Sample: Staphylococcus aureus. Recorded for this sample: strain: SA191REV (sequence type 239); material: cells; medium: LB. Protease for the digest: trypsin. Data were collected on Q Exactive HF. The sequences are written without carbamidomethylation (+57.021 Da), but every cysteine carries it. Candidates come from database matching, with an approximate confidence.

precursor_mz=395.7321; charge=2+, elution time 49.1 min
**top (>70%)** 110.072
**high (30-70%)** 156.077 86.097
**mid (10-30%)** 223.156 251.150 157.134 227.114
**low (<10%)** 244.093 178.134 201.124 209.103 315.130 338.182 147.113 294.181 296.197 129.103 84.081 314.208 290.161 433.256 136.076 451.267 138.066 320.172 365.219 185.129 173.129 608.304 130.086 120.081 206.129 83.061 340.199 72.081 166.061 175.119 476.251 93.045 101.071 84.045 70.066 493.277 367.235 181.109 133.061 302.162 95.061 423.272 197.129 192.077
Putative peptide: HLSLIAH
Chance of being right: 90%
Calculated mass: 789.4497 Da
Intensity explained: 79%
Backbone bonds with an ion: 5 of 6
Fragment annotation:
* 156.077 = y1
* 227.114 = y2
* 340.199 = y3
* 251.150 = b2
* 338.182 = b3
* 451.267 = b4
* 138.066 = y1-H2O
* 209.103 = y2-H2O
* 320.172 = b3-H2O
* 433.256 = b4-H2O
* 223.156 = a2
* 423.272 = a4
* 157.134 = internal-IA-CO
* 173.129 = internal-LS-CO
* 185.129 = internal-IA
* 201.124 = internal-LS
* 296.197 = internal-LSL-H2O
* 314.208 = internal-LSL
* 86.097 = imm L/I
* 110.072 = imm H